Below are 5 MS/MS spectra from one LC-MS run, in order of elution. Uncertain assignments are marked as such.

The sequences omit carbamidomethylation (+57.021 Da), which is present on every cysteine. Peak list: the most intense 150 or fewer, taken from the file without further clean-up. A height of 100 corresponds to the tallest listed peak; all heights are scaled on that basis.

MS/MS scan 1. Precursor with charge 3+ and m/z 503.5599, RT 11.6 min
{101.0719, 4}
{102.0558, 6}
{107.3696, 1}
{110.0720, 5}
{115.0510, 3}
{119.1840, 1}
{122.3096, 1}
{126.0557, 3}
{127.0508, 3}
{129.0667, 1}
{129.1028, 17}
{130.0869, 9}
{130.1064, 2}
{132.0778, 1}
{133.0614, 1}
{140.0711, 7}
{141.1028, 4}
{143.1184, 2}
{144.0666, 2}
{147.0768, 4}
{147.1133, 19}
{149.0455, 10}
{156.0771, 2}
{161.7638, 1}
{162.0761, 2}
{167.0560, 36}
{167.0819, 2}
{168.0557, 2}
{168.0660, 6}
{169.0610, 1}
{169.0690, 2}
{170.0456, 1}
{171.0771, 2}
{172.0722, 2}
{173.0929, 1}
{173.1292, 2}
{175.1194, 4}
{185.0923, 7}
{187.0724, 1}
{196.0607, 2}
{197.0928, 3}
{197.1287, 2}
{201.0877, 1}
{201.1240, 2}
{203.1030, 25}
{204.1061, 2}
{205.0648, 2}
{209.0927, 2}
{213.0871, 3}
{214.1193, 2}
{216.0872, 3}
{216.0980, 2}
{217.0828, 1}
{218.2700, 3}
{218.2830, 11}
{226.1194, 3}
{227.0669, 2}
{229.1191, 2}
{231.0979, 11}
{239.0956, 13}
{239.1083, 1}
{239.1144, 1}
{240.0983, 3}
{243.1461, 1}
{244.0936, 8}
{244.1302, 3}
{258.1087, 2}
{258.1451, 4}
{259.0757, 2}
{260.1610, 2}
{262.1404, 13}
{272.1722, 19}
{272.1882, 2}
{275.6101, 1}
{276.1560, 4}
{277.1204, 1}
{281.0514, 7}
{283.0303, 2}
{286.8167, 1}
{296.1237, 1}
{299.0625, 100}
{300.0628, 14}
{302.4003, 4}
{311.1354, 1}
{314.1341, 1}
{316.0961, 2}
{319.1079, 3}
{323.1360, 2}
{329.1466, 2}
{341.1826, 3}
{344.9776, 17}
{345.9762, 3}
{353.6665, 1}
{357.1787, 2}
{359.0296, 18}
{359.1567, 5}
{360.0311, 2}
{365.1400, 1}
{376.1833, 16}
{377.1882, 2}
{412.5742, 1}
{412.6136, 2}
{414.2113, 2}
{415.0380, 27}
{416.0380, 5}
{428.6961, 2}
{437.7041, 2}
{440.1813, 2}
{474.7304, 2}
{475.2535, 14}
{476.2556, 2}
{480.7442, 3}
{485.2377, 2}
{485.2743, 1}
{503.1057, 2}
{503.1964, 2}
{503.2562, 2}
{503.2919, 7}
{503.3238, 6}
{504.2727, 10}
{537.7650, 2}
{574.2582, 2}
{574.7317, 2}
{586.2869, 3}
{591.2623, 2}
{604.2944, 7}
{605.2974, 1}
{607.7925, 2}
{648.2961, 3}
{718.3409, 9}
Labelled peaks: 147.1133 [y1], 262.1404 [y2], 376.1833 [y3], 475.2535 [y4], 604.2944 [y5], 718.3409 [y6], 480.7442 [y7 2+], 537.7650 [y8 2+], 231.0979 [b2], 129.1028 [y1-H2O], 130.0869 [y1-NH3], 244.1302 [y2-H2O], 359.1567 [y3-NH3], 586.2869 [y5-H2O], 213.0871 [b2-H2O], 314.1341 [b3-CH4SO], 203.1030 [a2], 319.1079 [int(M[+15.9949]GN)], 329.1466 [int(VND)], 414.2113 [int(GNK[+114.0429])], 102.0558 [imm(E)], 130.1064 [y1-H2O 13C], 204.1061 [a2 13C], 377.1882 [y3 13C], 476.2556 [y4 13C], 605.2974 [y5 13C]
Top candidate: TEM[+15.9949]GNK[+114.0429]NEVNDK (99%)
Elemental formula: C58H97N19O26S | Theoretical neutral mass: 1507.6573 Da

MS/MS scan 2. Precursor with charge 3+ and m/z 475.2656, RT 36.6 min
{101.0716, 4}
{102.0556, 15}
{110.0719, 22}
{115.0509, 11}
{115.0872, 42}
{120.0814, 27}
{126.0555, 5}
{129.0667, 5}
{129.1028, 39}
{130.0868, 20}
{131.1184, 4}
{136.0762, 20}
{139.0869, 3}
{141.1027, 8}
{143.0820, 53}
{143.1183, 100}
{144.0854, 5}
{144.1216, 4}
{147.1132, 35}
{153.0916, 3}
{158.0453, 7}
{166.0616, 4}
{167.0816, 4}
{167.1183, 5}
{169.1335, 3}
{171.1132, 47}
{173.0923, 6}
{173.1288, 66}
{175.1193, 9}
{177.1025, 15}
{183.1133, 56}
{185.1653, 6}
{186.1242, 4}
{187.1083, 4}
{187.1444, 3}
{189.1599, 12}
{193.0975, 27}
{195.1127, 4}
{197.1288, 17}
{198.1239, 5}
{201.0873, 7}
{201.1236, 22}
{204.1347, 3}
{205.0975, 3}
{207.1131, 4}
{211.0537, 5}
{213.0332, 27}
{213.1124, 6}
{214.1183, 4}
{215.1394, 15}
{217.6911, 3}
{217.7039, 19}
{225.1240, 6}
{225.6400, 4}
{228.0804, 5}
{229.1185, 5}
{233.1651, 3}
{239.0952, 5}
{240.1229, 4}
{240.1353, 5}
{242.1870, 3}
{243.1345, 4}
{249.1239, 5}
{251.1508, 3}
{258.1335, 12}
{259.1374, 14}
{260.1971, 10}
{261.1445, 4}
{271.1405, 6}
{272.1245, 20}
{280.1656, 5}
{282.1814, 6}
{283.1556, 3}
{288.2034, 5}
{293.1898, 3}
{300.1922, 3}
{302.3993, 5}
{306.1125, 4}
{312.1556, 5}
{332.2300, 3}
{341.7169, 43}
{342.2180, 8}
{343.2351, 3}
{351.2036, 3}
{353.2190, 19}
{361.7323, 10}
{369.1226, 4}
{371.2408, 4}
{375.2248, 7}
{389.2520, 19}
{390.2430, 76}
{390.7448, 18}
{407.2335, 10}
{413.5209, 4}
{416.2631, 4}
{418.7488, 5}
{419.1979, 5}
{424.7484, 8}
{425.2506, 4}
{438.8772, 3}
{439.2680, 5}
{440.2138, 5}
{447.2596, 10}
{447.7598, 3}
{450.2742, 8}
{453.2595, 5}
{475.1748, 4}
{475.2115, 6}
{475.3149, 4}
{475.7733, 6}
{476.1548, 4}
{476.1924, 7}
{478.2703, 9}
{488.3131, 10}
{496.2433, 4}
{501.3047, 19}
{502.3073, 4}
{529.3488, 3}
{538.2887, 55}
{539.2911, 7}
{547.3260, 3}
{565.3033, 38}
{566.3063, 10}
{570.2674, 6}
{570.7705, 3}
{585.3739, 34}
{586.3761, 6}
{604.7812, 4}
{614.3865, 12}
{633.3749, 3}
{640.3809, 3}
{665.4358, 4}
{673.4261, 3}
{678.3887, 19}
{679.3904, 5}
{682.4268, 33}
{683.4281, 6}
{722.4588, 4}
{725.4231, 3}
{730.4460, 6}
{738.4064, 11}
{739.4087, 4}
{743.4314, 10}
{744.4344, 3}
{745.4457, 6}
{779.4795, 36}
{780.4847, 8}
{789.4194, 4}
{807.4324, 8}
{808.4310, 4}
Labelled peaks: no ion series assigned
Top candidate: no confident match

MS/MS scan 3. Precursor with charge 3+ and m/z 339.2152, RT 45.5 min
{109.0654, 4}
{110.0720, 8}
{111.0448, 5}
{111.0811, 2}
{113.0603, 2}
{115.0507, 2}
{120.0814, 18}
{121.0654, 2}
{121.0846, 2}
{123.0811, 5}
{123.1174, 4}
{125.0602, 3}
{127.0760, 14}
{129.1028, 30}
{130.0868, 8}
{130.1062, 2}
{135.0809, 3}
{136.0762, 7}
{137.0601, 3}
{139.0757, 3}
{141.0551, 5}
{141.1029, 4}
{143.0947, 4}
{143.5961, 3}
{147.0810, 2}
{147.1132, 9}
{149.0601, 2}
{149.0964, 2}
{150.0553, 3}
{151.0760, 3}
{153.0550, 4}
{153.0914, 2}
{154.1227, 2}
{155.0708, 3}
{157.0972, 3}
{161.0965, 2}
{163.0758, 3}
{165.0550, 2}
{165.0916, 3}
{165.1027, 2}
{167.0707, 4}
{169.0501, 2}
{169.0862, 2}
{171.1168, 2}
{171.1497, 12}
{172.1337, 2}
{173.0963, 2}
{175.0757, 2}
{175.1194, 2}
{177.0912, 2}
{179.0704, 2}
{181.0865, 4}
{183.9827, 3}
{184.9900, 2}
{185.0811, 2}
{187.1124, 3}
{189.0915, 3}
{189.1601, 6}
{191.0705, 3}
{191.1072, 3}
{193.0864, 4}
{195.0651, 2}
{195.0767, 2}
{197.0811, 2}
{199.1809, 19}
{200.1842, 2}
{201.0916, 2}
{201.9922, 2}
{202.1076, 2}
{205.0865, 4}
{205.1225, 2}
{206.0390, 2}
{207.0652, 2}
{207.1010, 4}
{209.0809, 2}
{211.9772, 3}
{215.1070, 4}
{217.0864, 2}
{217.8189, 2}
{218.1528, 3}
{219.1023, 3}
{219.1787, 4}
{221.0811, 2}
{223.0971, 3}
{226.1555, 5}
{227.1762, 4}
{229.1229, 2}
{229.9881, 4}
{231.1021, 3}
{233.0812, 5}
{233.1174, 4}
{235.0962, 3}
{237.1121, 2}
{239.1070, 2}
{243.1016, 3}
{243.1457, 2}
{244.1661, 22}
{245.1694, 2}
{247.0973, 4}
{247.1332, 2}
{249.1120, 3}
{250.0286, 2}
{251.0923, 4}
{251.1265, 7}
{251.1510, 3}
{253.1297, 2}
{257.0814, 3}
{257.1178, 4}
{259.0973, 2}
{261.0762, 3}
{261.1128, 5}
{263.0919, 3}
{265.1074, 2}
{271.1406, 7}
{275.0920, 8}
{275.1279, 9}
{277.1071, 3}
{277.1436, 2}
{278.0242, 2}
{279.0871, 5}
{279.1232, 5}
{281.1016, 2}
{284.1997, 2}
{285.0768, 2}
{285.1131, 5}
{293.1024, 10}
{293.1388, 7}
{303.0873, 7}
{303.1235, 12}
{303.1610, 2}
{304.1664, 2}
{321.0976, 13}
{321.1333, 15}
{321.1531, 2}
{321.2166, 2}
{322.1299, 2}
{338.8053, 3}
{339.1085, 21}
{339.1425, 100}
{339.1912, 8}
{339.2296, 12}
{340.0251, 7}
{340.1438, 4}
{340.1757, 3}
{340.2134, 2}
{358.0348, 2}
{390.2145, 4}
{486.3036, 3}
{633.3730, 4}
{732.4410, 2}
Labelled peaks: 147.1132 [y1], 244.1661 [y2], 486.3036 [y3], 633.3730 [y4], 732.4410 [y5], 227.1762 [b2], 284.1997 [b3], 129.1028 [y1-H2O], 130.0868 [y1-NH3], 226.1555 [y2-H2O], 199.1809 [a2], 120.0814 [imm(F)], 121.0846 [imm(F) 13C], 130.1062 [y1-H2O 13C], 200.1842 [a2 13C], 245.1694 [y2 13C]
Top candidate: IIGVFK[+114.0429]PK (90%)
Elemental formula: C49H82N12O11 | Theoretical neutral mass: 1014.6226 Da

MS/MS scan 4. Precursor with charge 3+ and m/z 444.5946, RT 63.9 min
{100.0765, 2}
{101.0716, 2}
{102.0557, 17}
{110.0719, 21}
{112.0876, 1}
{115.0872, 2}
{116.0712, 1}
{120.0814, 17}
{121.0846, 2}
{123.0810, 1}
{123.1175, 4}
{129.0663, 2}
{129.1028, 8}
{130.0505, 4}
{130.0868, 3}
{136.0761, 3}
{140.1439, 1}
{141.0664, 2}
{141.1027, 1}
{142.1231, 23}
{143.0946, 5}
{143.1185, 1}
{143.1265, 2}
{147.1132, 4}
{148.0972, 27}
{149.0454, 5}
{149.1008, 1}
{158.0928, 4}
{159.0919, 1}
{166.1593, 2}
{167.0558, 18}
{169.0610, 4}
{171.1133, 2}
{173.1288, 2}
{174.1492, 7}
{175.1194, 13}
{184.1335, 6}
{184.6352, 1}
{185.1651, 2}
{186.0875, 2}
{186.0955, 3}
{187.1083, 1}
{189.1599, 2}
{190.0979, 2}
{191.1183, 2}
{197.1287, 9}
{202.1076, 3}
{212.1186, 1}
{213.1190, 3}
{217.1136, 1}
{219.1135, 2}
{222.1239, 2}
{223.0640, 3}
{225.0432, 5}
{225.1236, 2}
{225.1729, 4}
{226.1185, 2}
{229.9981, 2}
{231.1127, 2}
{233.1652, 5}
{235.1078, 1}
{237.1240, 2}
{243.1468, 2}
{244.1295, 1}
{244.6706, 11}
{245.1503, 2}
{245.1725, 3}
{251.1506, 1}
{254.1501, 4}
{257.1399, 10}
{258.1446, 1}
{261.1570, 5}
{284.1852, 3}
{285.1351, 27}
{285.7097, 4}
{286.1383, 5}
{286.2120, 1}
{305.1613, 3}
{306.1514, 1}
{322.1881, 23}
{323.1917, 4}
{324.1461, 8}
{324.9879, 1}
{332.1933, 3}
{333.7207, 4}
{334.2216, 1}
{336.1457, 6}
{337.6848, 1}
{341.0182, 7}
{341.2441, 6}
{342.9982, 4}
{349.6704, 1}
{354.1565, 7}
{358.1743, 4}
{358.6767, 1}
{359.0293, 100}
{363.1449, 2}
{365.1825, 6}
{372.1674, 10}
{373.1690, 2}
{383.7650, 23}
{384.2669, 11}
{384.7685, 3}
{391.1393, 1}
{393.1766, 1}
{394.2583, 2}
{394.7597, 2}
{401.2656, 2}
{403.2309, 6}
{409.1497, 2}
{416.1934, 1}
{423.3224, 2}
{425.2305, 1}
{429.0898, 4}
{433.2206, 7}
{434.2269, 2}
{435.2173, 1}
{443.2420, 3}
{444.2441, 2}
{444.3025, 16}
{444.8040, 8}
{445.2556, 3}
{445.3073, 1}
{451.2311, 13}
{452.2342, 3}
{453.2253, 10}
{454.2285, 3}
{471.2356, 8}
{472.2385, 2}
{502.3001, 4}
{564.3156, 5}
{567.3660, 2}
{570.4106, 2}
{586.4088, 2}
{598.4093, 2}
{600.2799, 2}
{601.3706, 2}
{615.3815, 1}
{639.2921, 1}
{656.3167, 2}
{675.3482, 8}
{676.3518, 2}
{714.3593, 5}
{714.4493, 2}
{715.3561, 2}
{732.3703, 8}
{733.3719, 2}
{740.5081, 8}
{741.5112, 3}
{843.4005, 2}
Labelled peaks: 147.1132 [y1], 332.1933 [y3], 403.2309 [y4], 502.3001 [y5], 615.3815 [y6], 714.4493 [y7], 261.1570 [b2], 129.1028 [y1-H2O], 130.0868 [y1-NH3], 244.1295 [y2-NH3], 243.1468 [b2-H2O], 358.1743 [b3-H2O], 233.1652 [a2], 120.0814 [imm(F)], 121.0846 [imm(F) 13C]
Top candidate: FLDK[+114.0429]VLVAANK (75%)

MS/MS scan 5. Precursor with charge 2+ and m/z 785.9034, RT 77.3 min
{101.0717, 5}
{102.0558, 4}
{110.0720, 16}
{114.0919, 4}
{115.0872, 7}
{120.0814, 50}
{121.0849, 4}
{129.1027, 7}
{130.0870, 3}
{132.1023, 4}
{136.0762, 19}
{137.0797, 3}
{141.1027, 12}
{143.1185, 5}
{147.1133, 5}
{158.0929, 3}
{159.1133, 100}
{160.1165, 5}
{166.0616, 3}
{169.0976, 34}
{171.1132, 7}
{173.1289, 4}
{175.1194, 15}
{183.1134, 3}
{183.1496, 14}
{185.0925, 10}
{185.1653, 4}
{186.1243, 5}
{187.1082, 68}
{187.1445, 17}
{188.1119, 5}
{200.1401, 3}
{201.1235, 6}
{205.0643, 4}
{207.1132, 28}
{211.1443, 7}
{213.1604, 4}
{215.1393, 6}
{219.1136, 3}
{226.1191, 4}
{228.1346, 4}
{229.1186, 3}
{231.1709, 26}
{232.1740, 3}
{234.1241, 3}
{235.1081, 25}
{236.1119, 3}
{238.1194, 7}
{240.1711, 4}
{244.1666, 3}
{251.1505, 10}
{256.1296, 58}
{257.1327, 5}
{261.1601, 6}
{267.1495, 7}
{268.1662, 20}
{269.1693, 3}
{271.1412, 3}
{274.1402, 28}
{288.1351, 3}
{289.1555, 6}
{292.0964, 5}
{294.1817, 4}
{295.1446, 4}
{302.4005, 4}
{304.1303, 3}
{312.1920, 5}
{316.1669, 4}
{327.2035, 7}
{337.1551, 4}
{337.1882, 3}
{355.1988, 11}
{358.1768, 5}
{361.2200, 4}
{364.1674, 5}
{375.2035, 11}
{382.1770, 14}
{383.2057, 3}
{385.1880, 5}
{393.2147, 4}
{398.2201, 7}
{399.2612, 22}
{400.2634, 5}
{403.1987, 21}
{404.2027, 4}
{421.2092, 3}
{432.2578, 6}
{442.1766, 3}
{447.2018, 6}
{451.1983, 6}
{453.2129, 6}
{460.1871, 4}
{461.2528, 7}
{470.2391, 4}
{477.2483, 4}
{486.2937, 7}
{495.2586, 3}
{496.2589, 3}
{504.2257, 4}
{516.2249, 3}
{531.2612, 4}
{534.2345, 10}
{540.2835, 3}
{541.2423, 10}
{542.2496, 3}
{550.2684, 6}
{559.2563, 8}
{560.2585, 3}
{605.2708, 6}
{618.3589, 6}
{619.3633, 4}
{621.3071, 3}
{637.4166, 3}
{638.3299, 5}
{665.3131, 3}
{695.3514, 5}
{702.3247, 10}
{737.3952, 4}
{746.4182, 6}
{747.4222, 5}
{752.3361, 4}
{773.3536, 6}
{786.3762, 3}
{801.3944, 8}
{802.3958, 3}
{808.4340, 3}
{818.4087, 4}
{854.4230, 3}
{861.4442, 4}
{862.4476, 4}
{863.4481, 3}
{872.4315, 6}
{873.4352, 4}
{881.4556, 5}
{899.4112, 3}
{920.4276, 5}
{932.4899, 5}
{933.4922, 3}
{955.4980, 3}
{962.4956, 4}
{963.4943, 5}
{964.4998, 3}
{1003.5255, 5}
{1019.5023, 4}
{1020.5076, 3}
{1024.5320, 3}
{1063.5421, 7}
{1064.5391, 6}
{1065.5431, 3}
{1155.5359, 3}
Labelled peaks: 132.1023 [y1], 231.1709 [y2], 399.2612 [y4], 486.2937 [y5], 932.4899 [y8], 1003.5255 [y9], 187.1082 [b2], 274.1402 [b3], 421.2092 [b4], 881.4556 [b7], 114.0919 [y1-H2O], 213.1604 [y2-H2O], 169.0976 [b2-H2O], 256.1296 [b3-H2O], 403.1987 [b4-H2O], 550.2684 [b5-H2O], 621.3071 [b6-H2O], 159.1133 [a2], 393.2147 [a4], 143.1185 [int(AV-CO)], 171.1132 [int(AV)], 185.0925 [int(SP)], 205.0643 [int(GM[+15.9949])], 207.1132 [int(SF-CO)], 219.1136 [int(FA)], 235.1081 [int(SF)], 267.1495 [int(FF-CO)], 268.1662 [int(PAV)], 292.0964 [int(GM[+15.9949]S)], 295.1446 [int(FF)], 355.1988 [int(SPAV)], 364.1674 [int(SFF-H2O)], 382.1770 [int(SFF)], 447.2018 [int(K[+114.0429]GM[+15.9949])], 453.2129 [int(SFFA)], 461.2528 [int(FAK[+114.0429])], 534.2345 [int(K[+114.0429]GM[+15.9949]S)], 120.0814 [imm(F)], 121.0849 [imm(F) 13C], 160.1165 [a2 13C], 188.1119 [b2 13C], 232.1740 [y2 13C], 236.1119 [int(SF) 13C], 257.1327 [b3-H2O 13C], 269.1693 [int(PAV) 13C], 400.2634 [y4 13C], 404.2027 [b4-H2O 13C], 933.4922 [y8 13C]
Top candidate: SVSFFAK[+114.0429]GM[+15.9949]SPAVL (90%)
Elemental formula: C71H111N17O21S | Theoretical neutral mass: 1569.7861 Da

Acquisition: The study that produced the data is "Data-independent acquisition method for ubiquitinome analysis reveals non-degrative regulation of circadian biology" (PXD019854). This sample is of Homo sapiens origin. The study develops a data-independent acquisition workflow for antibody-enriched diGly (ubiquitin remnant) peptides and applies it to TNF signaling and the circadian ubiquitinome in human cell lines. Lysis in SDC buffer, reduction/alkylation, trypsin/LysC digestion; basic reversed-phase fractionation into 96 fractions concatenated into pools; K-ε-GG antibody diGly enrichment; nanoLC (50 cm C18) on Q Exactive HF-X, DDA Top12 HCD for library. Experimental condition: strain: U2OS; material: cells; treatment: MG132 (proteasome inhibitor); dose: 10 µM; time: 4 h; medium: DMEM with 10% fetal bovine serum; extract: diGly (K-ε-GG) antibody enrichment; fraction: pool P2. For digestion, trypsin was used. Ions fragmented via HCD.